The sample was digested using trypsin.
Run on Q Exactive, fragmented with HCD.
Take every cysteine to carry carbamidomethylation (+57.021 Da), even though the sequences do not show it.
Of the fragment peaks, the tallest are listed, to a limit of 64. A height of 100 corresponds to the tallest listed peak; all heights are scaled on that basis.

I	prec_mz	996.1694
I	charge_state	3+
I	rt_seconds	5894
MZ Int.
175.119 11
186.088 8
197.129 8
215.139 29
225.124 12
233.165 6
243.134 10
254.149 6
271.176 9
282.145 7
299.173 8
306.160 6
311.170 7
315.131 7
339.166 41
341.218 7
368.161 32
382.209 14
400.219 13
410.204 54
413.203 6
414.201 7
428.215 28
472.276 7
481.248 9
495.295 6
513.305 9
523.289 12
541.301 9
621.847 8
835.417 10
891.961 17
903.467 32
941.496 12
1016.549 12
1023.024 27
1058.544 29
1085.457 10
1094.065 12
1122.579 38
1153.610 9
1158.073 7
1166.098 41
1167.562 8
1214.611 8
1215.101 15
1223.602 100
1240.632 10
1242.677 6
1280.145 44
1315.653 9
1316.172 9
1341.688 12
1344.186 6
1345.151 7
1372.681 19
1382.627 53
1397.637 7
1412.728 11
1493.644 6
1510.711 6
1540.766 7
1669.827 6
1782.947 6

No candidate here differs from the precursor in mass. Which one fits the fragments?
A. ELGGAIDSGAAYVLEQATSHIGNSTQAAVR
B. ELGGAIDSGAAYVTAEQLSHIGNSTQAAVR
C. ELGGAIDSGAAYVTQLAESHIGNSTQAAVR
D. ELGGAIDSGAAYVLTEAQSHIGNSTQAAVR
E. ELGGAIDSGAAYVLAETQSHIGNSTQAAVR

A, ELGGAIDSGAAYVLEQATSHIGNSTQAAVR.

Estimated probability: 99%
Annotated peaks: {"175.12": "y1+", "903.47": "y9+", "1016.55": "y10+", "1153.61": "y11+", "1240.63": "y12+", "1341.69": "y13+", "1412.73": "y14+", "1669.83": "y16+", "835.42": "y16++", "891.96": "y17++", "941.50": "y18++", "1023.02": "y19++", "1058.54": "y20++", "1094.07": "y21++", "1122.58": "y22++", "1166.10": "y23++", "1223.60": "y24++", "1280.15": "y25++", "1315.65": "y26++", "1344.19": "y27++", "1372.68": "y28++", "243.13": "b2+", "428.22": "b5+", "541.30": "b6+", "1214.61": "y24-H2O++", "1215.10": "y24-NH3++", "225.12": "b2-H2O+", "282.15": "b3-H2O+", "339.17": "b4-H2O+", "410.20": "b5-H2O+", "523.29": "b6-H2O+", "215.14": "a2+", "400.22": "a5+", "513.31": "a6+", "186.09": "internal-GGA", "299.17": "internal-LGGA"}
Further peaks fit a co-eluting peptide: GYFIQPTVFSDVTDDMR/2 at m/z 995.97, with y2+ 306.16, b3+ 368.16, b4+ 481.25, y9+ 1085.46, y12+ 1382.63